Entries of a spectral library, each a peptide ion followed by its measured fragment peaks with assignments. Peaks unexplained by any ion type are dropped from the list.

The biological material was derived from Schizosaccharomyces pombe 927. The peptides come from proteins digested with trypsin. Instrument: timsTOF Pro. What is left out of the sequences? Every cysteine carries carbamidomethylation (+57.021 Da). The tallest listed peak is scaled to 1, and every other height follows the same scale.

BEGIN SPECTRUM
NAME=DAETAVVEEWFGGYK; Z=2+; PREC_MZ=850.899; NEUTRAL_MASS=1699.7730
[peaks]
310.174[0.073] "y2";316.109[0.671] "b3";
367.191[0.104] "y3";399.153[0.424] "b4-H2O";
417.161[0.214] "b4";424.219[0.230] "y4";
460.200[0.105] "a5";470.189[0.721] "b5-H2O";
488.203[0.498] "b5";554.254[0.087] "y5-NH3";
571.283[0.371] "y5";587.266[0.604] "b6";
642.821[0.090] "y11²⁺";668.333[0.128] "b7-H2O";
686.340[0.215] "b7";757.362[0.576] "y6";
815.384[0.093] "b8";886.416[0.280] "y7";
1015.450[0.394] "y8";1016.452[0.481] "y8 13C";
1114.517[1.000] "y9";1213.597[0.236] "y10";
1284.631[0.081] "y11";1385.682[0.257] "y12"
END SPECTRUM
Estimated probability: 99%